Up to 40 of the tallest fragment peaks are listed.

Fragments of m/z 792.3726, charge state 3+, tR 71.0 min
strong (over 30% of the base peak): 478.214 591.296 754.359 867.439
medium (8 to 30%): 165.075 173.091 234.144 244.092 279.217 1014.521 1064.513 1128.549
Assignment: ATSSGVDTVWNENFLYLEDSK
Est. probability: 0.90
Other possibilities: none close
Modified residues: none
Monoisotopic mass: 2374.0965 Da
Precursor mass error: -0.2 ppm
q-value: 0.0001
Protein match: U3 small nucleolar RNA-associated protein 5 (UTP5, Q04177)
Residues: 37-57
Protein's organism: Saccharomyces cerevisiae
Neutral mass: 2374.096 Da
Residues whose order the peaks leave open: A1-T2, S3-E12, E18-D19, S20-K21
Peak annotations: 173.09 is b2; 234.14 is y2; 244.09 is int. NE; 478.21 is y4; 591.30 is y5; 754.36 is y6; 867.44 is y7; 1014.52 is y8; 1128.55 is y9

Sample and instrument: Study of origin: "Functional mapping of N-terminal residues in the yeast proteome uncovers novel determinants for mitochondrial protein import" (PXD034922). Sample source (organism): Saccharomyces cerevisiae. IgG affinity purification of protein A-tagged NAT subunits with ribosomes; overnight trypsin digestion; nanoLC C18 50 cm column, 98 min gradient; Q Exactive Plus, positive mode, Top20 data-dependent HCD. Conditions of this sample: strain: BY4741; material: cells; genotype: NAT3-protein A tagged; treatment: bait Nat3p (NatB); extract: IgG affinity purification of translating ribosomes (sel-TRAP). Cleaved with trypsin. Fragmentation method: HCD.